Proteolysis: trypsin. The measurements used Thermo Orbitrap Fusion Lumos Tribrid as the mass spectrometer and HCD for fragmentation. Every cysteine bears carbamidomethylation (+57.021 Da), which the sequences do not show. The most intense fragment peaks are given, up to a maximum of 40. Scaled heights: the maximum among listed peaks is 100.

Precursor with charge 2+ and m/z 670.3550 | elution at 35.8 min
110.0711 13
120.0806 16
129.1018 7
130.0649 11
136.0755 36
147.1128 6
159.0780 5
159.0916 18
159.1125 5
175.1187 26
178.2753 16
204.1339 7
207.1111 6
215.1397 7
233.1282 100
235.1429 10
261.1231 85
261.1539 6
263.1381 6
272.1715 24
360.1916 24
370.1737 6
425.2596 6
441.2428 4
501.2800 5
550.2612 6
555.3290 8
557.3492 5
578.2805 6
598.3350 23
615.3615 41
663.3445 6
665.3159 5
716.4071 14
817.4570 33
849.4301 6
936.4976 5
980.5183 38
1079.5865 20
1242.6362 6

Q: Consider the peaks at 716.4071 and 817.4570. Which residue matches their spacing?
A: The residue mass of threonine (T) is 101.0477, which matches the gap of 101.0499.

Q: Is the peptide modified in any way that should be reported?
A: No modifications to list.

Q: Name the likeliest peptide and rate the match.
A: PYVYTTPPFVR
Certainty: 0.99
Other possibilities: none

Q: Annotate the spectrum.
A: 175.12 (y1+); 615.36 (y5+); 716.41 (y6+); 817.46 (y7+); 980.52 (y8+); 1079.59 (y9+); 261.12 (b2+); 360.19 (b3+); 501.28 (y4-NH3+); 598.34 (y5-NH3+); 233.13 (a2+); 235.14 (int(YV-CO)); 263.14 (int(YV)); 120.08 (imm(F)); 136.08 (imm(Y))

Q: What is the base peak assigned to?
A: m/z 233.1282: a2+, the first 2 residues (PY), charge 1+, minus CO.

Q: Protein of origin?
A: Alpha-mannosidase 2 (MAN2A1, Q16706), residues 818 to 828.

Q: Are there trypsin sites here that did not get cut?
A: Zero.